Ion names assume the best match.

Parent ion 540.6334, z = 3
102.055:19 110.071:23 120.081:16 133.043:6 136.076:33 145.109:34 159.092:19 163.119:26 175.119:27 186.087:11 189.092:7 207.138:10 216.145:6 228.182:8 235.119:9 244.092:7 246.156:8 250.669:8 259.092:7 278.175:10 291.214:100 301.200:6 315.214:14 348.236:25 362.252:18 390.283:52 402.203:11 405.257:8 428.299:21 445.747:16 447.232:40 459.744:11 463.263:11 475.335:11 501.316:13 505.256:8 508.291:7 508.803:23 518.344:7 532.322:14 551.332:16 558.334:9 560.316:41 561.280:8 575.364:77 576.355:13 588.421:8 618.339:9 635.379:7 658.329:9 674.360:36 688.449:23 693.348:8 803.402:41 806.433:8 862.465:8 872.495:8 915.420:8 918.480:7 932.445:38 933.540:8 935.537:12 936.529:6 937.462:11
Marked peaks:
- 291.214: y1 +K(itraq4)
- 390.283: y2 +V
- 518.344: y3 +Q
- 575.364: y4 +G
- 688.449: y5 +L
- 246.156: b1 +(itraq4)-T
- 447.232: b3 +SN
- 560.316: b4 +L
- 674.360: b5 +N
- 803.402: b6 +E
- 932.445: b7 +E
- 501.316: y3-NH3
- 558.334: y4-NH3
- 915.420: b7-NH3
- 532.322: a4
- 186.087: int(GQ)
- 244.092: int(NE)
- 259.092: int(EE)
- 102.055: immonium E
- 145.109: whole tag
Proposed sequence: (itraq4)-TSNLNEELGQVK(itraq4)
Estimated probability: 99%
Not ruled out: none in contention
Modified residues: an iTRAQ 4-plex tag on the N-terminus and an iTRAQ 4-plex tag on K12
Molecular formula: C63[13C]6H118N18[15N]2O24
Monoisotopic mass: 1618.8770 Da
Precursor error: +0.9 ppm
Intensity explained: 52%
Precursor neutral mass: 1618.878 Da

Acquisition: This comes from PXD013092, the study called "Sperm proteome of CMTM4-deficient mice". Sampled organism(s): Mus musculus. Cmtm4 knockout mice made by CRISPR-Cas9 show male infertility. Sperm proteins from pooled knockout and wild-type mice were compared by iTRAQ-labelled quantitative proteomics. Conditions of this sample: material: sperm; itraq mix: Cmtm4 knockout and wild type. The proteins had been digested by trypsin. The mass spectrometer was Q Exactive.